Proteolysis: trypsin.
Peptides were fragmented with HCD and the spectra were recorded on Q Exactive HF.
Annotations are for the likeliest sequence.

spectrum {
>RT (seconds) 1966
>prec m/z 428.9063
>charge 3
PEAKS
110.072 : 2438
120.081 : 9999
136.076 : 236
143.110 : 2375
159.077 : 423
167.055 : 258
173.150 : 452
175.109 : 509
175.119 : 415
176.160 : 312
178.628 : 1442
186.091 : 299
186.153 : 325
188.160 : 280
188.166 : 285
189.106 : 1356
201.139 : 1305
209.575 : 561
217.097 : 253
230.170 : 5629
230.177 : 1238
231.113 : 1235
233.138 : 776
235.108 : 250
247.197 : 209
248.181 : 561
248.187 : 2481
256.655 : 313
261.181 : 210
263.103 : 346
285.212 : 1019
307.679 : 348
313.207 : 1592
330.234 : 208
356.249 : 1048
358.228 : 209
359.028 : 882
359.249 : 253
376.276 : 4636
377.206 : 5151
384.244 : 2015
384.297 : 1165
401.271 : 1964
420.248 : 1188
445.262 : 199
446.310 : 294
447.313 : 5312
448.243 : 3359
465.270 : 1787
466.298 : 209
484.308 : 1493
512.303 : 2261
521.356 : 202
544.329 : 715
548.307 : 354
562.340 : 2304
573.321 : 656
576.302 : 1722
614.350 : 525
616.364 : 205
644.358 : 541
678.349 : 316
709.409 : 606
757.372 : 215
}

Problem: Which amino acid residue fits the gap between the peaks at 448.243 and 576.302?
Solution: The gap equals 128.059 and corresponds to glutamine (Q), which has a residue mass of 128.059.

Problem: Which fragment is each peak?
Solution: 376.276 y1+ | 447.313 y2+ | 562.340 y3+ | 709.409 y4+ | 377.206 b1+ | 448.243 b2+ | 576.302 b3+ | 359.249 y1-NH3+ | 544.329 y3-H2O+ | 384.244 b2-CH4SO+ | 512.303 b3-CH4SO+ | 420.248 a2+ | 548.307 a3+ | 235.108 internal FD-CO | 263.103 internal FD | 120.081 immonium F | 230.170 cleaved tag

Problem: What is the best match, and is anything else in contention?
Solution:
* (+229.16)-M(+15.99)AQFDAK(+229.16) (0.99)

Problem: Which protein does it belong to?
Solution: Elongation factor 1-gamma (EEF1G, P26641), residues 213 to 219.

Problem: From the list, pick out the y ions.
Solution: y1, y2, y3 and y4.

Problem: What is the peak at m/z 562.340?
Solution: What appears at m/z 562.340 is y3+, namely the last 3 residues (DAK), charge 1+.

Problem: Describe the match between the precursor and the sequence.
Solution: The calculated m/z is 428.9056, so the error is +1.6 ppm.